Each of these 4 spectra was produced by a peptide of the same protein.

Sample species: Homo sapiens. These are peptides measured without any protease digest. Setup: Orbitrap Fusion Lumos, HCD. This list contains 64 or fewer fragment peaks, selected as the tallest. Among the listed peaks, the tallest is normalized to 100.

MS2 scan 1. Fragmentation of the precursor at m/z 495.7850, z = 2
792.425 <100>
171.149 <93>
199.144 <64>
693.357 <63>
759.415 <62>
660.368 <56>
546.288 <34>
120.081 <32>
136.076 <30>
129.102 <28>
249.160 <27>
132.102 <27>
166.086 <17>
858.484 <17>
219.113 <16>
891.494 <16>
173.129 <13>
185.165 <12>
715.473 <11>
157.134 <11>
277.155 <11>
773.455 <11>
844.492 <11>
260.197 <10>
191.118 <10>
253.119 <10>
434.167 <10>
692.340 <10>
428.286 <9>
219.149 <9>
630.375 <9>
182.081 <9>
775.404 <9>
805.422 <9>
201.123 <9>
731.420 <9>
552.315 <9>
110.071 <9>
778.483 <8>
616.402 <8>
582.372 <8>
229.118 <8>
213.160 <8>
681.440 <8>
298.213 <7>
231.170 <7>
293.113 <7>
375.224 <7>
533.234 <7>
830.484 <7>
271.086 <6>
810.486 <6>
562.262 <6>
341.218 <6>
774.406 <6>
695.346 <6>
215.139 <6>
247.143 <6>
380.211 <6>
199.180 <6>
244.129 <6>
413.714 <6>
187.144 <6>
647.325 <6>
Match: VVVFGNDKL, probability 0.99
Assigned peaks:
m/z 792.43: y_7
m/z 171.15: a_2
m/z 199.14: b_2
m/z 693.36: y_6
m/z 546.29: y_5
m/z 120.08: F immonium
m/z 132.10: y_1
m/z 891.49: y_8
m/z 260.20: y_2
m/z 434.17: FGND internal
m/z 219.15: VF-CO internal
m/z 775.40: y_7-NH3
m/z 298.21: b_3
m/z 375.22: y_3
m/z 247.14: VF internal
m/z 244.13: DK internal

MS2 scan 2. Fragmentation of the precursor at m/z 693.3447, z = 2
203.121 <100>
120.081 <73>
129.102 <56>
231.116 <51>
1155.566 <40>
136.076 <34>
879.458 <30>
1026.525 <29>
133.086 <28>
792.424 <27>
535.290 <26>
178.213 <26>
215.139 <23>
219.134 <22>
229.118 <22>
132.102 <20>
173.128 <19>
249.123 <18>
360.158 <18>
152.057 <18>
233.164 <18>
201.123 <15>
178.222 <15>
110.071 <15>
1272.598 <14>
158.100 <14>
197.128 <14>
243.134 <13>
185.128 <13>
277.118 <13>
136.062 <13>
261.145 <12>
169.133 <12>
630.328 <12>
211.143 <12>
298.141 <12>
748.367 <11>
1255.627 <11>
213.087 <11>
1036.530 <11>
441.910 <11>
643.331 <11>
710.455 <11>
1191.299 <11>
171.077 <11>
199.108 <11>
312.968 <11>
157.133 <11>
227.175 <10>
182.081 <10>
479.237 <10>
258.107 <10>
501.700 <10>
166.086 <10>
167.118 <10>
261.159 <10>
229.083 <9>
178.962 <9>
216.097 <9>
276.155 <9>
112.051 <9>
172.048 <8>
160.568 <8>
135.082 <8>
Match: MVEFSSGLKGMSL, probability 0.99
Assigned peaks:
m/z 203.12: a_2
m/z 120.08: F immonium
m/z 231.12: b_2
m/z 1155.57: y_11
m/z 879.46: y_9
m/z 1026.53: y_10
m/z 792.42: y_8
m/z 535.29: y_5
m/z 219.13: y_2
m/z 132.10: y_1
m/z 360.16: b_3
m/z 201.12: y_2-H2O

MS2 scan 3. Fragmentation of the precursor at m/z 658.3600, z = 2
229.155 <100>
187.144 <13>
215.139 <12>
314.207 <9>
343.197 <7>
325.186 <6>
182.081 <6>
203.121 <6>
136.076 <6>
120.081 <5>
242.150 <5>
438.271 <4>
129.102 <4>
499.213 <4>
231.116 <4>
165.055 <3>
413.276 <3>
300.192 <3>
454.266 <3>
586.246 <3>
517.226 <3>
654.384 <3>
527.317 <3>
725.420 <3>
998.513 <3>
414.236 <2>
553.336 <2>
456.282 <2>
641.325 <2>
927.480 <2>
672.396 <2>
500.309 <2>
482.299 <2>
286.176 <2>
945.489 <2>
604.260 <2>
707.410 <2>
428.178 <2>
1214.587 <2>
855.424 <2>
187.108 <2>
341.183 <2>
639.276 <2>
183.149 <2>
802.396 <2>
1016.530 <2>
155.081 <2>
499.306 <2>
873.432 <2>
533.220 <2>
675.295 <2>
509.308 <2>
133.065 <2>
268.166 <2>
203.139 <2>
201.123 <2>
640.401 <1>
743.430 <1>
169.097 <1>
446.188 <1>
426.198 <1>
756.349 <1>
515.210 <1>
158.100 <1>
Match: TIVVSATASDAAPL, probability 0.99
Assigned peaks:
m/z 229.16: y_2
m/z 187.14: a_2
m/z 215.14: b_2
m/z 314.21: b_3
m/z 413.28: b_4
m/z 300.19: y_3
m/z 654.38: b_7-H2O
m/z 725.42: b_8-H2O
m/z 998.51: b_11-H2O
m/z 553.34: b_6-H2O
m/z 927.48: b_10-H2O
m/z 672.40: b_7
m/z 500.31: b_5
m/z 482.30: b_5-H2O
m/z 286.18: VVS internal
m/z 945.49: b_10
m/z 187.11: VS internal
m/z 1016.53: b_11
m/z 268.17: VVS-H2O internal
m/z 743.43: b_8
m/z 169.10: AP internal

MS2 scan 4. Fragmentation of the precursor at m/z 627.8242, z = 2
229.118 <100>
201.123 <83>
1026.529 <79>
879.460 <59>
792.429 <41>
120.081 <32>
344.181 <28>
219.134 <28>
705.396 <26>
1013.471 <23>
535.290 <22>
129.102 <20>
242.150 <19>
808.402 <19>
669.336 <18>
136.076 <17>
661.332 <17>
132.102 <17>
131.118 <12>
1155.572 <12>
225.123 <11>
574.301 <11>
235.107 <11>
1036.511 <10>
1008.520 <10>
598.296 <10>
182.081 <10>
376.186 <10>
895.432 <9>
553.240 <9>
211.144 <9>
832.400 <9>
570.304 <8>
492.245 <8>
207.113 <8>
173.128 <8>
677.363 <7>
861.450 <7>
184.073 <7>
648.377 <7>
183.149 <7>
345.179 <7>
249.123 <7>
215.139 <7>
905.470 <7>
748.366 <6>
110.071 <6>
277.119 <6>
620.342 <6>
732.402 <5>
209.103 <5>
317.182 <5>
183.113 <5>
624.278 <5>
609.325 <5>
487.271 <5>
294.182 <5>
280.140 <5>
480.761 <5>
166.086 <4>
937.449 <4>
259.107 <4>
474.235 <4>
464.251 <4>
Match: VEFSSGLKGMSL, probability 0.99
Assigned peaks:
m/z 229.12: b_2
m/z 201.12: a_2
m/z 1026.53: y_10
m/z 879.46: y_9
m/z 792.43: y_8
m/z 120.08: F immonium
m/z 219.13: y_2
m/z 705.40: y_7
m/z 535.29: y_5
m/z 132.10: y_1
m/z 1155.57: y_11
m/z 235.11: FS internal
m/z 1036.51: b_10
m/z 1008.52: y_10-H2O
m/z 376.19: b_3
m/z 207.11: FS-CO internal
m/z 861.45: y_9-H2O
m/z 648.38: y_6
m/z 345.18: SSGL internal
m/z 249.12: EF-CO internal
m/z 905.47: b_9
m/z 277.12: EF internal
m/z 259.11: EF-H2O internal

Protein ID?
ATP synthase F(1) complex subunit alpha, mitochondrial (ATP5F1A, P25705).

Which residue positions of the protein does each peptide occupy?
MVEFSSGLKGMSL (95-107), VEFSSGLKGMSL (96-107), VVVFGNDKL (116-124), TIVVSATASDAAPL (272-285).

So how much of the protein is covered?
Of 553 residues, they cover 36 (7%).